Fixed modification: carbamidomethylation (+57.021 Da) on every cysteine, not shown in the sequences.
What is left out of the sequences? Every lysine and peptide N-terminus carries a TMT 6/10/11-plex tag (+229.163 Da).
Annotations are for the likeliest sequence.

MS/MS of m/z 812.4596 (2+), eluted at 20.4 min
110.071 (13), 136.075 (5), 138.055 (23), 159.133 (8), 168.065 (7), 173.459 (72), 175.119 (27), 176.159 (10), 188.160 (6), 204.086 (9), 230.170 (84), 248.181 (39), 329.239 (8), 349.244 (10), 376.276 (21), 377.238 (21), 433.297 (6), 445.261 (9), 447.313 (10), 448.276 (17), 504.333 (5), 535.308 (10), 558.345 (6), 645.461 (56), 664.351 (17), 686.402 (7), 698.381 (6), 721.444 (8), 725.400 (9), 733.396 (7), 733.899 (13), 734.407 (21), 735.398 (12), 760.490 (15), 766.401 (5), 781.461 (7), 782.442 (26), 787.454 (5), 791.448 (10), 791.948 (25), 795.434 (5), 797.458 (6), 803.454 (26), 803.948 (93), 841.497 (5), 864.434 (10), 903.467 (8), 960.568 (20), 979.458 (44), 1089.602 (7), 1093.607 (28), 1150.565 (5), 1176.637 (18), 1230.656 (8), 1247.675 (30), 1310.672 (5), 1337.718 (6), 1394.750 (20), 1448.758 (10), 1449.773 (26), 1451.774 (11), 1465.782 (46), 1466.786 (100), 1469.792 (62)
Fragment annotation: 175.119 y1 +R, 645.461 y3 +KI, 760.490 y4 +D, 960.568 y6 +AE, 1089.602 y7 +E, 1176.637 y8 +S, 1247.675 y9 +A, 377.238 b1 +F, 448.276 b2 +A, 535.308 b3 +S, 664.351 b4 +E, 735.398 b5 +A, 864.434 b6 +E, 979.458 b7 +D, 725.400 b9²⁺ +KI, 1230.656 y9-NH3, 349.244 a1, 803.454 prec-H2O²⁺, 803.948 prec-NH3²⁺, 230.170 whole tag
Leading candidate: FASEAEDKIR - 99%
Precursor error: +0.8 ppm
Intensity explained: 42%
Bonds covered: 8 of 9
Precursor neutral mass: 1622.905 Da
Residues the ladder does not order: K8-I9

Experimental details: The sample material stems from Homo sapiens. Experimental condition: material: sperm from semen; clinical group: normal. Peptides were generated by digestion with trypsin. Spectra from Orbitrap Fusion, fragmentation method HCD.